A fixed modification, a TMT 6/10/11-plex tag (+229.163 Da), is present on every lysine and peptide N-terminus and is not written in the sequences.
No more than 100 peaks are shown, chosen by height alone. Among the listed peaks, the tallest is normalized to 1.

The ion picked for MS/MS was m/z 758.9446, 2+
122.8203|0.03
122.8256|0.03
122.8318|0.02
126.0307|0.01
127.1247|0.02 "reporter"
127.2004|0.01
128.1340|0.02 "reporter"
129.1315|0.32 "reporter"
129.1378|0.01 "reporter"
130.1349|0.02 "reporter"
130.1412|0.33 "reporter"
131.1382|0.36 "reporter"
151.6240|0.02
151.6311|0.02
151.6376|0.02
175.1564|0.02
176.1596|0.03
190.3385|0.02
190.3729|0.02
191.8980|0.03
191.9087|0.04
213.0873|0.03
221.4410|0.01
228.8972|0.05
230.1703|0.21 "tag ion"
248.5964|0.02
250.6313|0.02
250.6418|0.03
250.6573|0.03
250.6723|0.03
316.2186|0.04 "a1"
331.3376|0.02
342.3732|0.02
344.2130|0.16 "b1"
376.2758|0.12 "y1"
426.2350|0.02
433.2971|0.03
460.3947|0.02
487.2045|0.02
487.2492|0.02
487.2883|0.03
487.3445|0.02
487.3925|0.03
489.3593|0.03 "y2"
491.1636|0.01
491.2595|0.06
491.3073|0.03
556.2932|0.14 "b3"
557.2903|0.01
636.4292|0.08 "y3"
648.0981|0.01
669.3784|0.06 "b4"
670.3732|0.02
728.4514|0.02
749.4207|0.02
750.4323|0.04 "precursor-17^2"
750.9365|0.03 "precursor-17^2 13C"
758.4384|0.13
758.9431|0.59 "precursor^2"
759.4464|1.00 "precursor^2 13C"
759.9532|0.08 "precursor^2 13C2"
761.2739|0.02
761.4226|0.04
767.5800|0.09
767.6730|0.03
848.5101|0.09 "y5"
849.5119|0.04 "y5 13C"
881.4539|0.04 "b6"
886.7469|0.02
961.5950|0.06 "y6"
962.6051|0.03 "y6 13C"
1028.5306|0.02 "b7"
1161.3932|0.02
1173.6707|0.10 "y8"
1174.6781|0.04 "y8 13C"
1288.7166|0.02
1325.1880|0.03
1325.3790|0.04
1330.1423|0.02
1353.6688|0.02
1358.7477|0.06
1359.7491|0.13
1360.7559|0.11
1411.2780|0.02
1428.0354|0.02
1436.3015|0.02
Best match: NPDLPN[Deamidated]FIK (0.99)
Modified residues: deamidation on N6
Theoretical neutral mass: 1515.8703 Da
Mass error: +2.9 ppm
Matched intensity: 70%
Cleavages seen: 6 of 8
Precursor neutral mass: 1515.875 Da
Order taken from the database: P2-D3, P5-N6

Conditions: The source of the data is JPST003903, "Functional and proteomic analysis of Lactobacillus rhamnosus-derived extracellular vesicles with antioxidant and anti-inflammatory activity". The sample was taken from Lacticaseibacillus rhamnosus. Conditions of this sample: strain: BS-Pro-8 (KCTC 15876BP); material: bacterial vesicles (extracellular vesicles and cell-derived vesicles, pooled); method: TMT 6-plex, nano-LC C18, Orbitrap Exploris 480; tmt channels: extracellular vesicles and cell-derived vesicles. Digested with trypsin. Fragmentation mode: HCD.